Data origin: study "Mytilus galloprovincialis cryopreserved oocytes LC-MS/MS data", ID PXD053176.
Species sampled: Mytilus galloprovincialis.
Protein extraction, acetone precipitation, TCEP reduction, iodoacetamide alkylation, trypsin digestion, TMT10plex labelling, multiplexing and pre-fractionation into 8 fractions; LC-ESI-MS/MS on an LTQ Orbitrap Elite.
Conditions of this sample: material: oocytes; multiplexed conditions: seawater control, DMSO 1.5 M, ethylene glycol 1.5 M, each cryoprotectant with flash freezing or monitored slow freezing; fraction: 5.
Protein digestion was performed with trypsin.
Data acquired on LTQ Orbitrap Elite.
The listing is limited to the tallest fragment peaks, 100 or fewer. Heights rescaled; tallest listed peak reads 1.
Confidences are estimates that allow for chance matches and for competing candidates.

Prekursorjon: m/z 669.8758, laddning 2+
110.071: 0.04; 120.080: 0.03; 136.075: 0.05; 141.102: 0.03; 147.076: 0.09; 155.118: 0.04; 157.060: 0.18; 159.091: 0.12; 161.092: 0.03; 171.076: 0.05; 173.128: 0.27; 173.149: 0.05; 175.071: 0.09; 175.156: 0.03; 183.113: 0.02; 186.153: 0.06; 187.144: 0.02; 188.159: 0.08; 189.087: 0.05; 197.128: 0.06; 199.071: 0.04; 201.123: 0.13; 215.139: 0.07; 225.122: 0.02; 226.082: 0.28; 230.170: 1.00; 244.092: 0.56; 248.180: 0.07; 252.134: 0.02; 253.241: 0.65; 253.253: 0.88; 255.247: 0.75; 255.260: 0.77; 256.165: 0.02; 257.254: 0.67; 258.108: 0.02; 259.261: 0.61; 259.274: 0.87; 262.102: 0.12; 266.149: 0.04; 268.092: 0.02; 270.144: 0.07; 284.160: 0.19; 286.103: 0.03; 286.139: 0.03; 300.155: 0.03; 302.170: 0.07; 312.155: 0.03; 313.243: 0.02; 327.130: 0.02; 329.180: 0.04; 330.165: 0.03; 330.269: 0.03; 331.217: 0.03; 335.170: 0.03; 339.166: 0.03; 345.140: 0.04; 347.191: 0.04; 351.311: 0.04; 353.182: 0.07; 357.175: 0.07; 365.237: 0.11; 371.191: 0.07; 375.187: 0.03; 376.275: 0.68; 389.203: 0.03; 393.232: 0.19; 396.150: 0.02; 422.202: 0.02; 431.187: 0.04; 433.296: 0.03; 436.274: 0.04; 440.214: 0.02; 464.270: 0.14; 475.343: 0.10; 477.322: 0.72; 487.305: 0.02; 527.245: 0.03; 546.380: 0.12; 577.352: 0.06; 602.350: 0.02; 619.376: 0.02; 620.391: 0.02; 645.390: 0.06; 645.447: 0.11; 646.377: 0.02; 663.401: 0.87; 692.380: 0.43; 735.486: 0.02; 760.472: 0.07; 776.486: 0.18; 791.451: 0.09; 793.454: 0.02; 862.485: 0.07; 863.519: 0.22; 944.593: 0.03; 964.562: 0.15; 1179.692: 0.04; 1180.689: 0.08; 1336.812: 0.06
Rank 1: SSSLTSIWTK(+229.16)
Reliability: 0.99
Modified residues: a TMT 6/10/11-plex tag on K10
Calculated mass: 1337.7394 Da
Error: -1.7 ppm
Intensity explained: 37%
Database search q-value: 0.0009
Neutral mass: 1337.737 Da
Explained peaks:
376.275	y1
477.322	y2
663.401	y3
776.486	y4
863.519	y5
964.562	y6
175.071	b2
262.102	b3
375.187	b4
645.390	y3-H2O
646.377	y3-NH3
157.060	b2-H2O
244.092	b3-H2O
357.175	b4-H2O
147.076	a2
347.191	a4
284.160	int SLT-H2O
302.170	int SLT
389.203	int SSLT
159.091	immonium W
230.170	whole tag